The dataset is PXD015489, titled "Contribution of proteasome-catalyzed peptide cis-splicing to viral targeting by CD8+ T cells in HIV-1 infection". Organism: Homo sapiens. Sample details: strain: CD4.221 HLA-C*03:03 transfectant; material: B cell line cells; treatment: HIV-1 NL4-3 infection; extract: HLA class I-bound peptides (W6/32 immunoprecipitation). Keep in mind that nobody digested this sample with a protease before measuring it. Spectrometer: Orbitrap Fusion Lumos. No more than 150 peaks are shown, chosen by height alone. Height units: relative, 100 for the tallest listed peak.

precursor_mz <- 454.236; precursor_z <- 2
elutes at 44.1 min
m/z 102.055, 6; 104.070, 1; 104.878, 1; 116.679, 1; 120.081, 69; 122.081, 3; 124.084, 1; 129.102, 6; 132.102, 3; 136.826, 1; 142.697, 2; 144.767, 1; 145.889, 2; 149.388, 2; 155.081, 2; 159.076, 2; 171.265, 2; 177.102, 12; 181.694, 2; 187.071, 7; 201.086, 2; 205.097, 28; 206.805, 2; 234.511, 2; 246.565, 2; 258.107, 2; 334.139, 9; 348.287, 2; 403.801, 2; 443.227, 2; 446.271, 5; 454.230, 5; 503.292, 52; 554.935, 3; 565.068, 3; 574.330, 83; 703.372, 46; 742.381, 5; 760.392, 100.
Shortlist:
  FGEAGGRTL: 0.99
Modifications: none
Molecular formula: C39H62N12O13
Calculated mass: 906.4559 Da
Share of listed intensity explained: 90%
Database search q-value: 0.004
Fragment annotation: 102.055 is E immonium | 120.081 is F immonium | 132.102 is y1 | 159.076 is internal GE-CO | 177.102 is a2 | 187.071 is internal GE | 201.086 is internal EA | 205.097 is b2 | 258.107 is internal GEA | 334.139 is b3 | 446.271 is y4 | 503.292 is y5 | 574.330 is y6 | 703.372 is y7 | 742.381 is y8-H2O | 760.392 is y8